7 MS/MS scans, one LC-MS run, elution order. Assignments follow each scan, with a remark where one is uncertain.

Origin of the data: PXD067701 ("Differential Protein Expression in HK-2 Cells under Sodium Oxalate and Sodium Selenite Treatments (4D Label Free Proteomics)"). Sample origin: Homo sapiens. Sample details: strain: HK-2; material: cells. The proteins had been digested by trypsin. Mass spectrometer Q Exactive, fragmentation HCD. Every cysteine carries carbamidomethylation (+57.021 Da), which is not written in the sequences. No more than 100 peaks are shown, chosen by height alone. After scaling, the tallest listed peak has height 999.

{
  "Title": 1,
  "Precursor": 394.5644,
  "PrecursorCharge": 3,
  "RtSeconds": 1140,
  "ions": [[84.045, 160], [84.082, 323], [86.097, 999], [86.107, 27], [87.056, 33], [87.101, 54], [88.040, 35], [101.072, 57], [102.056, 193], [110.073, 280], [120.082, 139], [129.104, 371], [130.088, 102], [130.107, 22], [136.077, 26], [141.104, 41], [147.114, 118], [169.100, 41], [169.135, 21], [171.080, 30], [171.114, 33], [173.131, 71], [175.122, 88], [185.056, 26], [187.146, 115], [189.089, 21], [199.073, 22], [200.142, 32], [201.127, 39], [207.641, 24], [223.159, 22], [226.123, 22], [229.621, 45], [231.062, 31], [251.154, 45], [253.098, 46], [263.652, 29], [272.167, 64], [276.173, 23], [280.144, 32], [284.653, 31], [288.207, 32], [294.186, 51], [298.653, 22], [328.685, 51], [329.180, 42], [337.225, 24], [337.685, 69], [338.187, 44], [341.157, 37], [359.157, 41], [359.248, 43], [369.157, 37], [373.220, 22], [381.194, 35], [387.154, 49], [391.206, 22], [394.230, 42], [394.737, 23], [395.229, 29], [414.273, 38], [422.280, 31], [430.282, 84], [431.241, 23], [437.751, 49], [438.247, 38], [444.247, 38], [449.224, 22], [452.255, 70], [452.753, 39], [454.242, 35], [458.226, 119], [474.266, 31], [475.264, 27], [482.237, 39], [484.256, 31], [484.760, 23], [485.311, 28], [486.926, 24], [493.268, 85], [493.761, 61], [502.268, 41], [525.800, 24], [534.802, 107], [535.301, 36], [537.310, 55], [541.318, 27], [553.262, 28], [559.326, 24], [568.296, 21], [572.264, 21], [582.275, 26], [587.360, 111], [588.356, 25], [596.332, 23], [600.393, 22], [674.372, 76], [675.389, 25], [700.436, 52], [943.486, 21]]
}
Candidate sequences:
#1 IGSSHILTPTR, toss-up
Assigned peaks: 86.097 is imm L/I, 110.073 is imm H, 587.360 is y(5), 534.802 is y(10)++, 175.122 is y(1), 87.101 is imm L/I isotope, 700.436 is y(6), 294.186 is y(5)++, 338.187 is internal-SHI, 482.237 is b(5), 535.301 is y(10)++ isotope, 454.242 is a(5), 171.114 is b(2), 474.266 is y(4), 525.800 is y(10)-H2O++, 276.173 is y(2), 373.220 is y(3)

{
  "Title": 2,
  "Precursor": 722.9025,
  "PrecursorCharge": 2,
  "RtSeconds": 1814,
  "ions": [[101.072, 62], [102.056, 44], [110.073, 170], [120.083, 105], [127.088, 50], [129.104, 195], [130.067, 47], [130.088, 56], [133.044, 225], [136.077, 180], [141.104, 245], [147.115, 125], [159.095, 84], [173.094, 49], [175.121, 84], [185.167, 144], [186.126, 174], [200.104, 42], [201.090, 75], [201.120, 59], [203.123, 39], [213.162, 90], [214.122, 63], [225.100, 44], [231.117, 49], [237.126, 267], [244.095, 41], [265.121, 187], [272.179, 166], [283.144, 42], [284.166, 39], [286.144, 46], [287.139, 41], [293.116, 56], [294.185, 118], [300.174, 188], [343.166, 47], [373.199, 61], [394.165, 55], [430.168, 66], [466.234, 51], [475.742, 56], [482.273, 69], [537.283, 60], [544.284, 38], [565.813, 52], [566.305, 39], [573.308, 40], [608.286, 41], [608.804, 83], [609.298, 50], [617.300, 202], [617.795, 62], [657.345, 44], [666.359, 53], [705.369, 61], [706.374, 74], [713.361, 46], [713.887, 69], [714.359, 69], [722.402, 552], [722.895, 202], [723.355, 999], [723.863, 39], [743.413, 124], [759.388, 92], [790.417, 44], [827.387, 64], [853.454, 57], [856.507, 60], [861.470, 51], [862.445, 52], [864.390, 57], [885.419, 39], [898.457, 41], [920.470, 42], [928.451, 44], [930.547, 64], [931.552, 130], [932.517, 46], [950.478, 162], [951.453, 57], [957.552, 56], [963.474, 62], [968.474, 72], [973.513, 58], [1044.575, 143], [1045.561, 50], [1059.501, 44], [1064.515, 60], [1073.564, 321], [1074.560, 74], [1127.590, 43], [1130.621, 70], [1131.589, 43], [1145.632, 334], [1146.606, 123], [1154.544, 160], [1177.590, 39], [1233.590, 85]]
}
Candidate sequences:
#1 IWTSTISSHLATK, near certain
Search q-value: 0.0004
Assigned peaks: 1145.632 is y(11), 129.104 is y(1)-H2O, 300.174 is b(2), 110.073 is imm H, 272.179 is a(2), 1044.575 is y(10), 147.115 is y(1), 743.413 is y(7), 159.095 is imm W, 713.887 is precursor-H2O++, 856.507 is y(8), 130.088 is y(1)-NH3, 957.552 is y(9), 666.359 is y(12)++, 657.345 is y(12)-H2O++, 573.308 is y(11)++

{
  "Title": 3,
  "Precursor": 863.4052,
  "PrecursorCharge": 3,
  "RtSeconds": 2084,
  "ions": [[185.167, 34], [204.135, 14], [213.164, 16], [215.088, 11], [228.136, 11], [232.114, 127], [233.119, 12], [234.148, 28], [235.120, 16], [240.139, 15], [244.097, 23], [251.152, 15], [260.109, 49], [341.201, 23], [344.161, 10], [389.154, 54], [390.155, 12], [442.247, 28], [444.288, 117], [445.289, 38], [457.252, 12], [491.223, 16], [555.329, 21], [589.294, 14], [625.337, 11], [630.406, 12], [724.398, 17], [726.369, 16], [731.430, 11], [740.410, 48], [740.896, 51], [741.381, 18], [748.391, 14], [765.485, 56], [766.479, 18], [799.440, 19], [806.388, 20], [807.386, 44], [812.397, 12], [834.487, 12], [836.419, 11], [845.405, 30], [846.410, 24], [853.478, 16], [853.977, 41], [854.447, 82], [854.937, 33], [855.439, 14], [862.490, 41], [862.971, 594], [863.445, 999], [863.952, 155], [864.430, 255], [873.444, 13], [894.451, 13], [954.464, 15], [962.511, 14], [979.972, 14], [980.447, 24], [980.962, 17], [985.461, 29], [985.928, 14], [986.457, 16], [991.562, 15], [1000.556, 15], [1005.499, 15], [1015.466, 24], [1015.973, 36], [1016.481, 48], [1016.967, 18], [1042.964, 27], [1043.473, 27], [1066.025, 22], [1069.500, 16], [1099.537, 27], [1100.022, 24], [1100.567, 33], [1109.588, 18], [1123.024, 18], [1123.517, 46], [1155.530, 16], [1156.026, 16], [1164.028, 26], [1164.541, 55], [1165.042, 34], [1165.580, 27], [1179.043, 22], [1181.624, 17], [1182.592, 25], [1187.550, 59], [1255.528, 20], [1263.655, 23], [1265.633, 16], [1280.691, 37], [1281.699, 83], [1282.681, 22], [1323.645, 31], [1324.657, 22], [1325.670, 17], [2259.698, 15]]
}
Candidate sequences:
#1 CVELDCWDGKGEDQEPIITHGK isolated at M+2, very likely
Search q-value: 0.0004
Assigned peaks: 232.114 is a(2), 389.154 is b(3), 260.109 is b(2), 1123.517 is b(19)++, 1323.645 is y(12), 985.461 is y(17)++, 442.247 is y(4), 1099.537 is y(19)++, 1043.473 is y(18)++ isotope, 1042.964 is y(18)++, 1164.028 is y(20)++, 1324.657 is y(12) isotope, 555.329 is y(5), 1325.670 is y(12) 2nd isotope, 1156.026 is y(20)-NH3++ isotope, 1155.530 is y(20)-NH3++, 726.369 is y(13)++, 204.135 is y(2), 390.155 is b(3) isotope, 812.397 is y(15)++, 233.119 is a(2) isotope

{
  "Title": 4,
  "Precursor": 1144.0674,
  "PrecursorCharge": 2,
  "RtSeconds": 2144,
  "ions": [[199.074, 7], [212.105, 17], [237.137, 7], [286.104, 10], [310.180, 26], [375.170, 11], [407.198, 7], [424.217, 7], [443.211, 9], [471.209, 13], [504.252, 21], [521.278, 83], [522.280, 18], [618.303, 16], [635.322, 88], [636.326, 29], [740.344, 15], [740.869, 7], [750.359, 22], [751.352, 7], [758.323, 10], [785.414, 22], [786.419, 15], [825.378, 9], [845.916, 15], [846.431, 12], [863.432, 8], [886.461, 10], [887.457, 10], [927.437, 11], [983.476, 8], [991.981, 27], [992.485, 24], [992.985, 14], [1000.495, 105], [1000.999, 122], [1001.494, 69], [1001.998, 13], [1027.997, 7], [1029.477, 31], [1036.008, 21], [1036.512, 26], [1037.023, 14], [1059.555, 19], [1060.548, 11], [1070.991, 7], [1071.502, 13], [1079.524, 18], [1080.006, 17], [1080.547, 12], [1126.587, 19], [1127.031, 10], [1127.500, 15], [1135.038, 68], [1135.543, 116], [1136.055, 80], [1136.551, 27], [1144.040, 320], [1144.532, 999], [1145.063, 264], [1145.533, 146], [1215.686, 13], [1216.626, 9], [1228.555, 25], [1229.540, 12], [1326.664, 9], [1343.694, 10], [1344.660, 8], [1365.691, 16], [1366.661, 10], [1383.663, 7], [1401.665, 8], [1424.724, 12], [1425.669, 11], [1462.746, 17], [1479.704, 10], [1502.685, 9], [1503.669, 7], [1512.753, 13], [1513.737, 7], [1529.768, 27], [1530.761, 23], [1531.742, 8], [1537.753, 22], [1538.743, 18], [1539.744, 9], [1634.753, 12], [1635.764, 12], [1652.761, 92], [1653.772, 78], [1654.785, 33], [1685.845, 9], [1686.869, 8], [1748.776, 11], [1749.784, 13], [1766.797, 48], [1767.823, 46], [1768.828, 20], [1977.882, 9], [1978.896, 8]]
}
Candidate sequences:
#1 ESAPGCGVWQRPVIDNPNYK, near certain
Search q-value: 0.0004
Assigned peaks: 1144.040 is precursor++, 1000.999 is y(17)++ isotope, 1135.543 is precursor-NH3++, 1000.495 is y(17)++, 1652.761 is b(15), 635.322 is y(5), 521.278 is y(4), 1136.055 is precursor-NH3++ isotope, 1653.772 is b(15) isotope, 1001.494 is y(17)++ 2nd isotope, 1135.038 is precursor-H2O++, 1766.797 is b(16), 1654.785 is b(15) 2nd isotope, 636.326 is y(5) isotope, 1136.551 is precursor-NH3++ 2nd isotope, 1529.768 is y(12), 991.981 is y(17)-NH3++, 310.180 is y(2), 1036.512 is y(18)++ isotope, 1228.555 is b(11), 992.485 is y(17)-NH3++ isotope, 1530.761 is y(12) isotope, 1537.753 is b(14), 504.252 is y(4)-NH3, 1036.008 is y(18)++, 1059.555 is y(9), 522.280 is y(4) isotope, 1079.524 is y(19)++, 992.985 is y(17)-NH3++ 2nd isotope, 1001.998 is y(17)++ 3rd isotope, 1512.753 is y(12)-NH3, 1071.502 is b(19)++ isotope, 1635.764 is b(15)-H2O isotope, 1634.753 is b(15)-H2O, 1343.694 is y(11), 758.323 is b(8), 1326.664 is y(11)-NH3, 1685.845 is y(14), 1977.882 is b(18), 863.432 is y(7), 1978.896 is b(18) isotope, 424.217 is y(3), 1070.991 is b(19)++, 199.074 is b(2)-H2O, 407.198 is y(3)-NH3

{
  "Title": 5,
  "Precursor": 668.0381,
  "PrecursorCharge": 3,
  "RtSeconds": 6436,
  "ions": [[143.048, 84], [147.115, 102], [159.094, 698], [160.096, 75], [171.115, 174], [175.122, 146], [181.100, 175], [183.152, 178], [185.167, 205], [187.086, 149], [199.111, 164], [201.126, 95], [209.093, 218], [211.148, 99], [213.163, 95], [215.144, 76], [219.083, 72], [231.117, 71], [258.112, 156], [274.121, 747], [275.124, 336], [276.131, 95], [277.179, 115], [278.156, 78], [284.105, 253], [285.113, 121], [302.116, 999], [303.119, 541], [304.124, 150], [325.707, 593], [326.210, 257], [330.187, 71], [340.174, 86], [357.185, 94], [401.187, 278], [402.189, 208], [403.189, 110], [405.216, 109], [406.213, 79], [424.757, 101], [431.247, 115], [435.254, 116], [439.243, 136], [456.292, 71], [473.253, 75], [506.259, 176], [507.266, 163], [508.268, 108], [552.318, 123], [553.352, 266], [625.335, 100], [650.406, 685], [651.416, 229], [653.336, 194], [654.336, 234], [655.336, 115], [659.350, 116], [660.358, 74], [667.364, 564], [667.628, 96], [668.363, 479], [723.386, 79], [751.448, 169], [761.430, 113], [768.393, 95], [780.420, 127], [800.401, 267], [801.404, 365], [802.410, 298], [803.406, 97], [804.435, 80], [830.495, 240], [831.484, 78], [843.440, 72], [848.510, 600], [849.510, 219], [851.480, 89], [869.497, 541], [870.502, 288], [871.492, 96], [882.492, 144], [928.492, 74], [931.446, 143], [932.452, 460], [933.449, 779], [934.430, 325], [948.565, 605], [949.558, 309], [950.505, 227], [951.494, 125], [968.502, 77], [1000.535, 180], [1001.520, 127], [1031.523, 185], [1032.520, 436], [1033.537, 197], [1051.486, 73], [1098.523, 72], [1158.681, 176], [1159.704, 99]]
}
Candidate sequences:
#1 LPQNVLDTSWPTPPPALR, near certain
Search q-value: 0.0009
Assigned peaks: 159.094 is imm W, 650.406 is y(6), 848.510 is y(8), 325.707 is y(6)++, 553.352 is y(5), 326.210 is y(6)++ isotope, 830.495 is y(8)-H2O, 950.505 is b(9)-H2O, 849.510 is y(8) isotope, 183.152 is a(2), 751.448 is y(7), 175.122 is y(1), 780.420 is b(7), 951.494 is b(9)-NH3, 552.318 is b(5), 277.179 is y(5)++, 424.757 is y(8)++, 211.148 is b(2), 831.484 is y(8)-NH3, 968.502 is b(9), 160.096 is imm W isotope, 456.292 is y(4)

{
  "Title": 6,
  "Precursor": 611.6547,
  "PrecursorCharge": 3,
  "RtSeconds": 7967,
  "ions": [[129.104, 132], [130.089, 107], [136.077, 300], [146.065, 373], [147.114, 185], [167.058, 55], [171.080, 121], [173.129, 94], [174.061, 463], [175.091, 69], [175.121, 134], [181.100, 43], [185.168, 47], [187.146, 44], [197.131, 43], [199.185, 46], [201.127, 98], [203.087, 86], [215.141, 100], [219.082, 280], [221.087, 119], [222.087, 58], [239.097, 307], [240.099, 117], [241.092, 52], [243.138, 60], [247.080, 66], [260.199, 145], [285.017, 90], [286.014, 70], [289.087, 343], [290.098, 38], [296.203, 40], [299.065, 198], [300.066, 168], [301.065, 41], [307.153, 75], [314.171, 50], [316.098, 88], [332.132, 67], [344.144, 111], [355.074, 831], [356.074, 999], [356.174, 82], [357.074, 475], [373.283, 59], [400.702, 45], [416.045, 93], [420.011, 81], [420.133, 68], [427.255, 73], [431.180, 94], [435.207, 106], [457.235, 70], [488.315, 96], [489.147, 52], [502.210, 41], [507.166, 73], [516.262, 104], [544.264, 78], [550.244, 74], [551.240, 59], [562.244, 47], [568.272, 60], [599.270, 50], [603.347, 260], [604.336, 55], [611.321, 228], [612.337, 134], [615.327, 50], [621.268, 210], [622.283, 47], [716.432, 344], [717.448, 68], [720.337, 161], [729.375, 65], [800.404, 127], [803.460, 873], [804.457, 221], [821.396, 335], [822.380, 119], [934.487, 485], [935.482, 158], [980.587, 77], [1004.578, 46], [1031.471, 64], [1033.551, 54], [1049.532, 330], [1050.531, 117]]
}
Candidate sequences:
#1 MAEIAVNAVLTVADMER, very likely
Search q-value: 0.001
Assigned peaks: 934.487 is y(8), 821.396 is y(7), 621.268 is y(5), 720.337 is y(6), 935.482 is y(8) isotope, 175.121 is y(1), 800.404 is b(8), 435.207 is y(3), 516.262 is b(5), 203.087 is b(2), 550.244 is y(4), 175.091 is a(2), 332.132 is b(3), 729.375 is b(7), 1033.551 is y(9), 615.327 is b(6)

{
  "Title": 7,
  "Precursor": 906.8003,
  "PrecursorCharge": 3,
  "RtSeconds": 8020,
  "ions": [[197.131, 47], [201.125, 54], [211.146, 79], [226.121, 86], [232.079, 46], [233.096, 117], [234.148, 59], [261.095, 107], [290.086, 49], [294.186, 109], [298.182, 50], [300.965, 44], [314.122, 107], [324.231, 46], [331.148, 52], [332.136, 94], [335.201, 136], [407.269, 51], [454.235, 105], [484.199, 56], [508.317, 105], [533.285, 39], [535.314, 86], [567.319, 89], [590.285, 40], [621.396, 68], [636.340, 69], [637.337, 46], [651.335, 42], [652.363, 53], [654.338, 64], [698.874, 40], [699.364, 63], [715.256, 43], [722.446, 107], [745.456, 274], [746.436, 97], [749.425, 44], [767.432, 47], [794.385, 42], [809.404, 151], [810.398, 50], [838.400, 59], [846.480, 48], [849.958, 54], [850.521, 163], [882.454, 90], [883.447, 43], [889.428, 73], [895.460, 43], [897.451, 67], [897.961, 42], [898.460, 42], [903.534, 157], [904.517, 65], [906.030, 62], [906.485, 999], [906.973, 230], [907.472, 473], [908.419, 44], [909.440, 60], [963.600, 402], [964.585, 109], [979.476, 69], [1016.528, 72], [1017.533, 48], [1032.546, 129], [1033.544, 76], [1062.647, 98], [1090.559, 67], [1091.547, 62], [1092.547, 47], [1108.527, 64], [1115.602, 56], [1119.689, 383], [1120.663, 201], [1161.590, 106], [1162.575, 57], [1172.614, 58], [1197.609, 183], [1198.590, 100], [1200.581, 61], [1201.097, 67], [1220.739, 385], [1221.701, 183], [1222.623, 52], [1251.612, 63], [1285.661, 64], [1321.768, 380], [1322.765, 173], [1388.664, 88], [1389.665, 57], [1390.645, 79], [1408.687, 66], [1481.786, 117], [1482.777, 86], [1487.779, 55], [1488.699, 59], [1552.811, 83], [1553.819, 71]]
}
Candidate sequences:
#1 PQLDLSIDSLDLSCEEGTPLSITSK, near certain
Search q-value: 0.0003
Assigned peaks: 745.456 is y(7), 1197.609 is b(11), 903.534 is y(9), 335.201 is y(3), 1032.546 is y(10), 1161.590 is y(11), 454.235 is b(4), 882.454 is b(8), 567.319 is b(5), 226.121 is b(2), 535.314 is y(5), 1390.645 is y(13)-H2O, 1033.544 is y(10) isotope, 636.340 is b(6)-H2O, 1408.687 is y(13), 654.338 is b(6), 234.148 is y(2), 846.480 is y(8), 767.432 is b(7), 749.425 is b(7)-H2O